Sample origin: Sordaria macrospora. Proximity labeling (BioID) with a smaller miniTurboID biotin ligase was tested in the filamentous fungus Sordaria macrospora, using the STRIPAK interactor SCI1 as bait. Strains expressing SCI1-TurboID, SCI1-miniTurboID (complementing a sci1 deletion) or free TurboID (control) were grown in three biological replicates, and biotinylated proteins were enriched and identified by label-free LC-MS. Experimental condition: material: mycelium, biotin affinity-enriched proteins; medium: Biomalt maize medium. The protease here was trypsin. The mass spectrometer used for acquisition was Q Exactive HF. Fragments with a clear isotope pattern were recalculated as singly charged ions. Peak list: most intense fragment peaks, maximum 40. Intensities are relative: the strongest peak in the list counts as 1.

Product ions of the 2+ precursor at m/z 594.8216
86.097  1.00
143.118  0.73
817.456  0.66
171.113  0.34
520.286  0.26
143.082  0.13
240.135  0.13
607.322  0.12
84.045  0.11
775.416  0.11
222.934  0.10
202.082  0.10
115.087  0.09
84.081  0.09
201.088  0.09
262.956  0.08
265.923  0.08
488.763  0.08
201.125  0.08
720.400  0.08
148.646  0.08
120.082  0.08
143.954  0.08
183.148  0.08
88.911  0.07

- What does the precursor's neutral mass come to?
  M = (m/z − 1.00728) × 2 = 1187.629 Da.

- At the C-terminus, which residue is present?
  It is arginine (R).

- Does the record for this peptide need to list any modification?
  No, there is none to report.

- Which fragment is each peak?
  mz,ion
520.286,y4+
607.322,y5+
720.400,y6+
817.456,y7+
171.113,b2+
240.135,b3-H2O+
143.118,a2+
202.082,SN internal
86.097,imm L/I
120.082,imm F

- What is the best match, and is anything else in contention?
  GLSNPLSPTFR 0.99

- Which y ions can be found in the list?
  y4, y5, y6 and y7.

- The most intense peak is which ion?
  You are looking at imm L/I at m/z 86.097, which corresponds to the immonium ion of leucine or isoleucine.